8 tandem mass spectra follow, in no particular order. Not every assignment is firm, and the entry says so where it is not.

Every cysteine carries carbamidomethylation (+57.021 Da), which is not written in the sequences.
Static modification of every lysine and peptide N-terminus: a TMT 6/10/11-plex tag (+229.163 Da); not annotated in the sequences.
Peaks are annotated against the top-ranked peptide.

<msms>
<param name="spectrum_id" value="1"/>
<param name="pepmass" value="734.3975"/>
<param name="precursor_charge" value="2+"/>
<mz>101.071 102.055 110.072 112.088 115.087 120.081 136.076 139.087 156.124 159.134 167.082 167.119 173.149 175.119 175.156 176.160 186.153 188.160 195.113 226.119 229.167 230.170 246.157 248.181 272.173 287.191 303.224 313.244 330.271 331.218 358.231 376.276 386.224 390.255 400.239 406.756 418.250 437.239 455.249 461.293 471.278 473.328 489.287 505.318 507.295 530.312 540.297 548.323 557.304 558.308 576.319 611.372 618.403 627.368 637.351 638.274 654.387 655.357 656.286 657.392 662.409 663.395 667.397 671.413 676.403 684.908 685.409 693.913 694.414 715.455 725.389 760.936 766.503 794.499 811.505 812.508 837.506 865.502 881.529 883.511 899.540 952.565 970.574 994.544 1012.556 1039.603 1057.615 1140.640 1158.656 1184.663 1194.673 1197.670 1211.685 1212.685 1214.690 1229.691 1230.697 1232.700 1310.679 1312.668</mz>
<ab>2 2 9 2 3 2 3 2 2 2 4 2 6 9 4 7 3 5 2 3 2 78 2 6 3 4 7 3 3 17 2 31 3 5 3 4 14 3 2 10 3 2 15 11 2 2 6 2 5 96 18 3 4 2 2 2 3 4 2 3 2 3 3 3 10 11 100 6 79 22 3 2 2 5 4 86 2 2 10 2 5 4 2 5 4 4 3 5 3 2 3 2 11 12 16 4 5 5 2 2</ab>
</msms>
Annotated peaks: {"102.06": "imm E", "167.12": "int(PP-CO)", "195.11": "int(PP)", "230.17": "cleaved tag", "303.22": "a1", "331.22": "b1", "358.23": "y4++", "376.28": "y1", "390.26": "a2", "400.24": "b2-H2O", "406.76": "y5++", "418.25": "b2", "437.24": "int(PPLE)", "461.29": "a3", "471.28": "b3-H2O", "489.29": "b3", "505.32": "y2", "558.31": "b4-H3PO4", "618.40": "y3", "638.27": "b4-H2O", "655.36": "b5-H3PO4", "656.29": "b4", "685.41": "precursor-H3PO4++", "715.46": "y4", "725.39": "precursor-H2O++", "794.50": "y5-H2O", "812.51": "y5", "865.50": "b7-H3PO4", "881.53": "y6-H3PO4", "952.57": "y7-H3PO4", "994.54": "b8-H3PO4", "1039.60": "y8-H3PO4"}
Candidate: TSAS[Phospho]PPLEK, 99%
Modified residues: phosphorylation on S4
Precursor error: +1.2 ppm
Backbone bonds with an ion: 8 of 8
Observed mass: 1466.780 Da

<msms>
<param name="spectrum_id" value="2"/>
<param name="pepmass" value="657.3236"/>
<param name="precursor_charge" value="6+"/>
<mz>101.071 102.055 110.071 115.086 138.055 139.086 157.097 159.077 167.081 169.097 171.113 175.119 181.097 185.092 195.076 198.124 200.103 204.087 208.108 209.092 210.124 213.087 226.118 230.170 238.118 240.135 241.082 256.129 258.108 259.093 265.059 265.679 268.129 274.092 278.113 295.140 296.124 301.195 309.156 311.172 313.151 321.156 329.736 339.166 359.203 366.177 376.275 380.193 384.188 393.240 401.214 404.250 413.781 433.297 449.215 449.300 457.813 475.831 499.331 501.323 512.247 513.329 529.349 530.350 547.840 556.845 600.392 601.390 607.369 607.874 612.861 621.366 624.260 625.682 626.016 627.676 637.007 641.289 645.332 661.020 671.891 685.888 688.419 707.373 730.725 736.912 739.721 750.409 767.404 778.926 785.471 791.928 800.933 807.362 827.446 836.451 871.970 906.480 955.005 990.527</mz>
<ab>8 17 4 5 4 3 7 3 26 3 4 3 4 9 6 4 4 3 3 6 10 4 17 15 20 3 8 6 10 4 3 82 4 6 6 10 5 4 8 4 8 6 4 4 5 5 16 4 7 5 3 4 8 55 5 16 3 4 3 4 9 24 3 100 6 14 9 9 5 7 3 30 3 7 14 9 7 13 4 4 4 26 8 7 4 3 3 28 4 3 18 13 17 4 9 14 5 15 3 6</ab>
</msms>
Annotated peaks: {"101.07": "imm Q", "102.06": "imm E", "157.10": "int(PS-CO)", "159.08": "int(SA)", "167.08": "int(PS-H2O)", "169.10": "int(PA)", "185.09": "int(PS)", "198.12": "int(PQ-CO)", "200.10": "int(AQ)", "226.12": "int(PQ)", "230.17": "cleaved tag", "238.12": "int(PSA-H2O)", "240.14": "int(PAA)", "241.08": "int(EE-H2O)", "256.13": "int(PSA)", "258.11": "int(QE)", "259.09": "int(EE)", "265.06": "int(S[Phospho]P)", "265.68": "y3++", "295.14": "int(PQS-H2O)", "301.20": "y4++", "313.15": "int(PQS)", "329.74": "b2++", "376.28": "y1", "384.19": "int(PQSA)", "393.24": "y6++", "413.78": "b4++", "433.30": "y2", "449.30": "b5++", "512.25": "int(PQSAQ)", "513.33": "b6++", "530.35": "y3", "547.84": "b7-H2O++", "556.85": "b7++", "601.39": "y4", "621.37": "b8++", "641.29": "int(PQSAQE)", "685.89": "b9++", "688.42": "y5", "750.41": "b10++", "785.47": "y6", "791.93": "b11-H2O++", "800.93": "b11++", "827.45": "b12-H2O++", "836.45": "b12++", "871.97": "b13++", "906.48": "b14-H3PO4++", "955.01": "b15-H3PO4++", "990.53": "b16-H3PO4++"}
Candidate: AKPAAQSEEETAAS[Phospho]PAAS[Phospho]PTPQSAQEPSAPGK, 55%; else AKPAAQSEEETAAS[Phospho]PAASPT[Phospho]PQSAQEPSAPGK, 25%; else AKPAAQSEEETAAS[Phospho]PAASPTPQS[Phospho]AQEPSAPGK, 15%
Positional isomers that this scan does not fully resolve.
Observed mass: 3937.898 Da

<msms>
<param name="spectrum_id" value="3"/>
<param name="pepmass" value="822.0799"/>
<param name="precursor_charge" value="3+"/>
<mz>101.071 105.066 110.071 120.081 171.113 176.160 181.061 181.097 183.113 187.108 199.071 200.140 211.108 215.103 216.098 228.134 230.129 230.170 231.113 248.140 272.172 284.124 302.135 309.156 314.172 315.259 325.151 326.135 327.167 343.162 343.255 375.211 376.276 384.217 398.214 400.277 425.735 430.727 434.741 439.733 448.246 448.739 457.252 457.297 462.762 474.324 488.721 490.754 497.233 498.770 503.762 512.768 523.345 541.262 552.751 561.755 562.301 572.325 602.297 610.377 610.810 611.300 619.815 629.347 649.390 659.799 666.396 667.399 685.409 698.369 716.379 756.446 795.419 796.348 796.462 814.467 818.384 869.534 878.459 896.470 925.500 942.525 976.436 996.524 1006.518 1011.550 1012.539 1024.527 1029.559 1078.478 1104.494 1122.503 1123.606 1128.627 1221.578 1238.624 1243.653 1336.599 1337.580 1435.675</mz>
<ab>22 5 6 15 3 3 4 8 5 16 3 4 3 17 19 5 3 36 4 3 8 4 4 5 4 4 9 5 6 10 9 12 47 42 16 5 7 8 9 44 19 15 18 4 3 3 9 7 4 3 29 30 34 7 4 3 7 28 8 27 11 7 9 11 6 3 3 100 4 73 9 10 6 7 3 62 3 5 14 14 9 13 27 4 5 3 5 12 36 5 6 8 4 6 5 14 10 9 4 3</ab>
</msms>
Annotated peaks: {"101.07": "imm Q", "120.08": "imm F", "187.11": "int(VS)", "200.14": "int(QV-CO)", "215.10": "int(VD)", "216.10": "int(SQ)", "228.13": "int(QV)", "230.17": "cleaved tag", "284.12": "int(DVS-H2O)", "302.14": "int(DVS)", "309.16": "int(PTQ-H2O)", "314.17": "int(VDV)", "315.26": "a1", "327.17": "int(PTQ)", "343.16": "int(QVD)", "343.26": "b1", "376.28": "y1", "400.28": "b2", "457.30": "b3", "462.76": "y6-H2O++", "523.35": "y2", "541.26": "int(PTQVD)", "572.33": "b4", "610.38": "y3", "629.35": "b5", "649.39": "y4-H2O", "667.40": "y4", "698.37": "b6-H3PO4", "795.42": "b7-H3PO4", "796.35": "b6", "796.46": "y5-H2O", "814.47": "y5", "896.47": "b8-H3PO4", "925.50": "y6-NH3", "942.53": "y6", "976.44": "b8-H2O", "1011.55": "y7-H2O", "1012.54": "y7-NH3", "1024.53": "b9-H3PO4", "1029.56": "y7", "1104.49": "b9-H2O", "1122.50": "b9", "1123.61": "b10-H3PO4", "1128.63": "y8", "1221.58": "b10", "1238.62": "b11-H3PO4", "1243.65": "y9", "1336.60": "b11", "1435.68": "b12"}
Candidate: LGGDGS[Phospho]PTQVDVSQFGSFK, 99%
Modified residues: phosphorylation on S6
Precursor error: +3.7 ppm
Backbone bonds with an ion: 16 of 18
Observed mass: 2463.218 Da

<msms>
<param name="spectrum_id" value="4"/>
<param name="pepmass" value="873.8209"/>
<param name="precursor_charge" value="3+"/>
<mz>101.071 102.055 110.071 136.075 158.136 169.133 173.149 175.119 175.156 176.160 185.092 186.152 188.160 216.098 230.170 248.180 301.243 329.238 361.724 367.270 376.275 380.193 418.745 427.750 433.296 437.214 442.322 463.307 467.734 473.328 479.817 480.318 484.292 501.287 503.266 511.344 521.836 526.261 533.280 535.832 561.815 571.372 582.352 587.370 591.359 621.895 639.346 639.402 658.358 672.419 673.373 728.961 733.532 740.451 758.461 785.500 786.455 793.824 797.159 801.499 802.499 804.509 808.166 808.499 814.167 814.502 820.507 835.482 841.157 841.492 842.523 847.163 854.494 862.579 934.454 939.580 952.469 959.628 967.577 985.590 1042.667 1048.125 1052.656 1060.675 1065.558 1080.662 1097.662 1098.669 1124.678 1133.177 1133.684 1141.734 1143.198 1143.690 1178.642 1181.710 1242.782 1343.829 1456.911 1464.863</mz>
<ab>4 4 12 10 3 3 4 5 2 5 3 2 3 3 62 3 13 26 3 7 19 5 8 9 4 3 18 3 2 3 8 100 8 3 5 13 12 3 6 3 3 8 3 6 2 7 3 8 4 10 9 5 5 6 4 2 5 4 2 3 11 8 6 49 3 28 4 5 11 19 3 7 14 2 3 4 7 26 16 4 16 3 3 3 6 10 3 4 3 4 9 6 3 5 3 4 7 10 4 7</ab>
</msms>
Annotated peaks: {"101.07": "imm Q", "102.06": "imm E", "216.10": "int(TN)", "230.17": "cleaved tag", "301.24": "a1", "329.24": "b1", "367.27": "y2++", "376.28": "y1", "442.32": "b2", "480.32": "y4++", "511.34": "b3-H3PO4", "521.84": "y5-H3PO4++", "561.82": "y5-H2O++", "571.37": "y6-H3PO4++", "621.90": "y7-H3PO4++", "639.40": "b4-H3PO4", "672.42": "y8-H3PO4++", "728.96": "y9-H3PO4++", "733.53": "y2", "740.45": "b5-H3PO4", "785.50": "y10-H3PO4++", "841.16": "precursor-H3PO4+++", "841.49": "precursor-H3PO4+++ iso1", "842.52": "y11-H3PO4++", "854.49": "b6-H3PO4", "862.58": "y3", "934.45": "b6-H2O", "952.47": "b6", "959.63": "y4", "967.58": "b7-H3PO4", "1042.67": "y5-H3PO4", "1065.56": "b7", "1080.66": "b8-H3PO4", "1141.73": "y6-H3PO4", "1178.64": "b8", "1181.71": "b9-H3PO4", "1242.78": "y7-H3PO4", "1343.83": "y8-H3PO4", "1456.91": "y9-H3PO4"}
Candidate: VIS[Phospho]QTNLITTVT[Phospho]PEKK, 95%
Modified residues: phosphorylation on S3 and phosphorylation on T12
Precursor error: +3.9 ppm
Backbone bonds with an ion: 9 of 15
Observed mass: 2618.441 Da

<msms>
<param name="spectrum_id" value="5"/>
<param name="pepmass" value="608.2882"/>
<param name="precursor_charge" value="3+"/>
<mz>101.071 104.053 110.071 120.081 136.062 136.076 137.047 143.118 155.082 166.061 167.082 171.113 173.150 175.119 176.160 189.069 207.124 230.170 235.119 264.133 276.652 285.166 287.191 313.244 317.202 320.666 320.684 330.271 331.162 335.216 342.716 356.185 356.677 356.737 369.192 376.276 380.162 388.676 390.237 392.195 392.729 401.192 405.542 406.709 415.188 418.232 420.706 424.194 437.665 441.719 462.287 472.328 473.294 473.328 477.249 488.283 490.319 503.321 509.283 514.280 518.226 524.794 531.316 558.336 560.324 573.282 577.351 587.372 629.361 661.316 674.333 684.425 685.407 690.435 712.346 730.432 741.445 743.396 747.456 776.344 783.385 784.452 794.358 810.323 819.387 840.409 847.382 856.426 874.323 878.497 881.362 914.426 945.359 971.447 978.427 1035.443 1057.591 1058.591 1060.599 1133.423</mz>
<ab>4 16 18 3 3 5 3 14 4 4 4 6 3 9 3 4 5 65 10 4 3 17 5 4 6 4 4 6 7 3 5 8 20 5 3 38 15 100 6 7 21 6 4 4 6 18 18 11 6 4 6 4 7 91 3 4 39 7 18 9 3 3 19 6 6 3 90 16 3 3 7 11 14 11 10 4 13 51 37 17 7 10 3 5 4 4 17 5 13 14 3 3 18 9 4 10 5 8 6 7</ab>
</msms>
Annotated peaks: {"101.07": "imm Q", "104.05": "imm M", "230.17": "cleaved tag", "317.20": "b1", "376.28": "y1", "473.29": "y2-NH3", "490.32": "y2", "514.28": "b3-H3PO4", "560.32": "y3-NH3", "577.35": "y3", "661.32": "b4-H3PO4", "690.44": "y4", "730.43": "y5-NH3", "747.46": "y5", "776.34": "b5-H3PO4", "810.32": "b5-CH4SO", "847.38": "b6-H3PO4", "874.32": "b5", "878.50": "y6", "881.36": "b6-CH4SO", "945.36": "b6", "978.43": "b7-H3PO4", "1035.44": "b8-H3PO4", "1133.42": "b8"}
Candidate: SQS[Phospho]M[Oxidation]DAMGLSNK, 95%
Modified residues: phosphorylation on S3 and oxidation on M4
Precursor error: +1.1 ppm
Backbone bonds with an ion: 8 of 11
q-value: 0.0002
Observed mass: 1821.843 Da

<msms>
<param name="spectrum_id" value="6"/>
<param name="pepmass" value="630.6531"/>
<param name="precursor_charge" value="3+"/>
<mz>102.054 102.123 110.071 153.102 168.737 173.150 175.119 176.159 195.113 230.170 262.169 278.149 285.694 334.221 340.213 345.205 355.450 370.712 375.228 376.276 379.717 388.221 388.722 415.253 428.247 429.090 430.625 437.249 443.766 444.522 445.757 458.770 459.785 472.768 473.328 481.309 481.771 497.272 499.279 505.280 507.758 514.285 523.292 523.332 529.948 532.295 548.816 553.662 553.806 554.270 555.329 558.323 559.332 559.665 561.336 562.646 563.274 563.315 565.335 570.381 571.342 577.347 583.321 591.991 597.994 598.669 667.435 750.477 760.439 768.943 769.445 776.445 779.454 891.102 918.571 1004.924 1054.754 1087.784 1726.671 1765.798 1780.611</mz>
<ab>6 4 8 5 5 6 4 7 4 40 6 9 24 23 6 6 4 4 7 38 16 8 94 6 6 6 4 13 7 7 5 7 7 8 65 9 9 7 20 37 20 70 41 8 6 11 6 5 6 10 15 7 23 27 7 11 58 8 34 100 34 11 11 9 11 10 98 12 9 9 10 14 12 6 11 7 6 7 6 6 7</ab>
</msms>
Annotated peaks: {"110.07": "imm H", "195.11": "int(PP)", "230.17": "cleaved tag", "262.17": "b2++", "285.69": "y3++", "334.22": "y4++", "345.21": "b4-H2O++", "376.28": "y1", "388.72": "b5-H3PO4++", "437.25": "b6-H3PO4++", "459.79": "y7-H3PO4++", "472.77": "b7-H3PO4++", "473.33": "y2", "523.33": "b2", "563.27": "b8-H3PO4++", "570.38": "y3", "597.99": "precursor-H3PO4+++", "667.44": "y4", "750.48": "y5-H3PO4"}
Candidate: HRPSS[Phospho]PAT[Phospho]PPPK, 65%; else HRPS[Phospho]SPAT[Phospho]PPPK, 35%
Positional isomers that this scan does not fully resolve.
Observed mass: 1888.937 Da

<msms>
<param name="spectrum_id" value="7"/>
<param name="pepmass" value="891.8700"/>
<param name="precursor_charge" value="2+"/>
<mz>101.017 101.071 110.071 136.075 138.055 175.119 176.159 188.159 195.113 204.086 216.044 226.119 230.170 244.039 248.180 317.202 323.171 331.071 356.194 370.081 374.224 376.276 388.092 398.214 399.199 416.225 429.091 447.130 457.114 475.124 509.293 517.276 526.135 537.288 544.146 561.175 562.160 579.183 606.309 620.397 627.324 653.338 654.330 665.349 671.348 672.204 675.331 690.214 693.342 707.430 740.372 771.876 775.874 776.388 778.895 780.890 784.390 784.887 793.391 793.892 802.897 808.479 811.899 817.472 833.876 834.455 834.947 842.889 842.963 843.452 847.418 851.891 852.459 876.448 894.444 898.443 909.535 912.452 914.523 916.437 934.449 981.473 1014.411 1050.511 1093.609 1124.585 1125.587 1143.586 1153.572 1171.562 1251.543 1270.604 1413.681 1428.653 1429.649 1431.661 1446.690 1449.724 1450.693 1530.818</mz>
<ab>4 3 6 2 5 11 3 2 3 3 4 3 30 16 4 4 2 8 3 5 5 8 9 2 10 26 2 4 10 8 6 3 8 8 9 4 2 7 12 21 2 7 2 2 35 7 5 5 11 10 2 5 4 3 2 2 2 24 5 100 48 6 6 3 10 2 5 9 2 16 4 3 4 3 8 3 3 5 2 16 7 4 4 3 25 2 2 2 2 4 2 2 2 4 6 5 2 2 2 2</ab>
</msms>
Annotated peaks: {"136.08": "imm Y", "175.12": "y1", "230.17": "cleaved tag", "317.20": "b1", "370.08": "int(GYS[Phospho]-H2O)", "374.22": "b2", "388.09": "int(GYS[Phospho])", "398.21": "y4-H2O", "399.20": "y4-NH3", "416.23": "y4", "475.12": "int(GYS[Phospho]S)", "509.29": "a3", "517.28": "y5", "537.29": "b3", "606.31": "b4-H3PO4", "653.34": "y7-H2O", "671.35": "y7", "693.34": "b5-H3PO4", "740.37": "y8-H3PO4", "842.89": "precursor-H3PO4++", "847.42": "b7-H3PO4", "894.44": "y10-H3PO4", "981.47": "y11-H3PO4", "1014.41": "b8-H3PO4"}
Candidate: SGYS[Phospho]SPGS[Phospho]PGTPGSR, 90%
Modified residues: phosphorylation on S4 and phosphorylation on S8
Precursor error: +1.6 ppm
Backbone bonds with an ion: 7 of 14
Observed mass: 1781.725 Da

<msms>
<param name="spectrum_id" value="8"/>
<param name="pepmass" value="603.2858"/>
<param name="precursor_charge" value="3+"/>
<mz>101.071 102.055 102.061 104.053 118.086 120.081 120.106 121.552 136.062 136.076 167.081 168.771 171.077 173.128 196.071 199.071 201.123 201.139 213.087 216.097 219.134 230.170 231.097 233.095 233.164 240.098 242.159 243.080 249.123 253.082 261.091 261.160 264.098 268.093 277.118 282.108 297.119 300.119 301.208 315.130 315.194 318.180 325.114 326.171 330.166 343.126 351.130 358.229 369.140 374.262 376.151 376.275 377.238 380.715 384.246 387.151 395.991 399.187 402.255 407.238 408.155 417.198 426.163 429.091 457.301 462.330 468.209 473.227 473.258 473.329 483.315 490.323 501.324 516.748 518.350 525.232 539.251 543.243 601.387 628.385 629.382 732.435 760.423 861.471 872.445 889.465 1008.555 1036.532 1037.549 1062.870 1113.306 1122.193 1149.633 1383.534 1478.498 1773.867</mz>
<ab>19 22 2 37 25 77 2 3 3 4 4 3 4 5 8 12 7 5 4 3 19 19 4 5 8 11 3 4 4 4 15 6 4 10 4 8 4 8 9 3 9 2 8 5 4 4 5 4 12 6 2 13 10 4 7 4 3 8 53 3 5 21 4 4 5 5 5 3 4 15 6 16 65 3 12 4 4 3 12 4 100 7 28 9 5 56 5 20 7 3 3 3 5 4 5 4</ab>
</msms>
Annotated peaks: {"101.07": "imm Q", "102.06": "imm E", "104.05": "imm M", "118.09": "y1", "120.08": "imm F", "201.12": "y2-H2O", "213.09": "int(ET-H2O)", "219.13": "y2", "230.17": "cleaved tag", "231.10": "int(ET)", "233.10": "int(ME-CO)", "233.16": "int(FL-CO)", "243.08": "int(ME-H2O)", "249.12": "int(EF-CO)", "261.09": "int(ME)", "261.16": "int(FL)", "277.12": "int(EF)", "301.21": "b1", "318.18": "int(FLG)", "330.17": "y3-H2O", "374.26": "a2", "384.25": "b2-H2O", "402.26": "b2", "408.16": "int(MEF)", "417.20": "y4-H3PO4", "473.33": "a3", "483.32": "b3-H2O", "501.32": "b3", "601.39": "a4", "629.38": "b4", "760.42": "b5", "861.47": "a6", "872.45": "b6-NH3", "889.47": "b6", "1036.53": "b7"}
Candidate: ATVQMEFLGSS[Phospho]ETV, 60%; else ATVQMEFLGS[Phospho]SETV, 40%
Positional isomers that this scan does not fully resolve.
Observed mass: 1806.836 Da

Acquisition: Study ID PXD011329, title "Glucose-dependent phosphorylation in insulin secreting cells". The sample derives from Rattus norvegicus. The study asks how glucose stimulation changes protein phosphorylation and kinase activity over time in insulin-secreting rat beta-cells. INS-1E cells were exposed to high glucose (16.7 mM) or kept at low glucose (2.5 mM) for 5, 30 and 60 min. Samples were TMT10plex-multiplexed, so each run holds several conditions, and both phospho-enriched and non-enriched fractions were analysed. Proteins were cut into peptides with trypsin. Which instrument? LTQ Orbitrap Elite.